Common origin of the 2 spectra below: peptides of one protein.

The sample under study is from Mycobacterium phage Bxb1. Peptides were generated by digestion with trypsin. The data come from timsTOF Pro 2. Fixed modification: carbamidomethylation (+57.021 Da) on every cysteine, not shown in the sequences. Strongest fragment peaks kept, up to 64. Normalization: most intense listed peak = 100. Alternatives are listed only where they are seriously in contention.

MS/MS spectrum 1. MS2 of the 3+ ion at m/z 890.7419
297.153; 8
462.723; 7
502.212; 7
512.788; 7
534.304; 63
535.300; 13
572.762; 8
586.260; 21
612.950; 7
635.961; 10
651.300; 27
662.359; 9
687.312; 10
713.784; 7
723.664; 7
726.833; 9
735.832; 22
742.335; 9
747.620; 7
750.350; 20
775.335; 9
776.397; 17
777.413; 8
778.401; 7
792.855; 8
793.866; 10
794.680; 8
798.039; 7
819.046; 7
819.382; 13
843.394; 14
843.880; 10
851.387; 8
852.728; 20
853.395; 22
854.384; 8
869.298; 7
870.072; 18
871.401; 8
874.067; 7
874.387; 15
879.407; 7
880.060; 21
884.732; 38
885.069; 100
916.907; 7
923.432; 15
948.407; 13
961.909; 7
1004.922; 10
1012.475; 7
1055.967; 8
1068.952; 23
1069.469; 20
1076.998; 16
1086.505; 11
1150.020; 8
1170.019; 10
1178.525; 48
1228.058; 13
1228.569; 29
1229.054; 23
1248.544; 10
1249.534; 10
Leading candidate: NTVGM[Oxidation]ESLHWPTTNYM[Oxidation]NQPYVR
Probability correct: 95%
Explained peaks: 885.07: p-NH3^3, 534.30: y4, 1178.53: y19^2, 884.73: p-H2O^3, 1228.57: y20^2 isotope, 651.30: y10^2, 1068.95: b18^2, 735.83: b13^2, 586.26: b10^2, 1069.47: y8-NH3, 852.73: y21^3, 750.35: y12^2, 776.40: y6, 874.39: b15^2, 923.43: y7, 843.39: y13^2, 1228.06: y20^2, 819.38: y20^3 isotope, 1086.51: y8, 1170.02: y19-NH3^2, 1004.92: b17^2, 1248.54: b21^2, 726.83: b13-H2O^2, 662.36: y5, 1150.02: y18^2, 297.15: b3-H2O, 792.86: b14^2, 819.05: y20^3

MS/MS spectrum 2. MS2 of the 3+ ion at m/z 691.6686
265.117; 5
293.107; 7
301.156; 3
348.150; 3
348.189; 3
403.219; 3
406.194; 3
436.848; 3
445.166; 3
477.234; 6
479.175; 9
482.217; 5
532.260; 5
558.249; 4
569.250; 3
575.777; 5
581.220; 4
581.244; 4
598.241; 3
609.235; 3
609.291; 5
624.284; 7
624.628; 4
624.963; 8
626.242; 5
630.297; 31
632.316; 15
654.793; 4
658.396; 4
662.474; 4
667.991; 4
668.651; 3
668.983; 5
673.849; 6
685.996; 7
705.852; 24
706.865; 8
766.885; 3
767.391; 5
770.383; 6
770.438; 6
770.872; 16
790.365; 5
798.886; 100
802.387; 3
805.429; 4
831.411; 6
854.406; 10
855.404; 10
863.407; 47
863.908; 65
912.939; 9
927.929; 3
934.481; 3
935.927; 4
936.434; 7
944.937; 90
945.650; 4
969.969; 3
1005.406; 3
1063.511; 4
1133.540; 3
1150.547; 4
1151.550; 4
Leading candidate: ALYEGEFLSEEM[Oxidation]NQLRK
Probability correct: 99%
Explained peaks: 798.89: y13^2, 944.94: y15^2, 863.91: y14^2 isotope, 863.41: y14^2, 630.30: y15^3, 705.85: y11^2, 632.32: y10^2, 854.41: y14-H2O^2, 912.94: y15-CH4SO^2, 479.18: internal YEGE, 686.00: p-NH3^3, 936.43: y15-NH3^2, 770.38: y12^2, 477.23: b4, 831.41: y14-CH4SO^2, 673.85: y11-CH4SO^2, 575.78: y9^2, 767.39: y13-CH4SO^2 isotope, 532.26: y8^2, 790.37: y13-NH3^2, 1063.51: y8, 1151.55: y9 isotope, 1150.55: y9, 805.43: y6, 935.93: y15-H2O^2, 658.40: y5, 667.99: y16^3, 934.48: y7, 403.22: y6^2, 406.19: internal LYE, 766.89: y13-CH4SO^2, 348.19: b3

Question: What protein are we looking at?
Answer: Minor tail protein (30, Q9B091).

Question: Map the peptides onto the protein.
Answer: NTVGMESLHWPTTNYMNQPYVR (268-289), ALYEGEFLSEEMNQLRK (351-367).

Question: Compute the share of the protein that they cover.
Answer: 39 of its 496 residues (8%).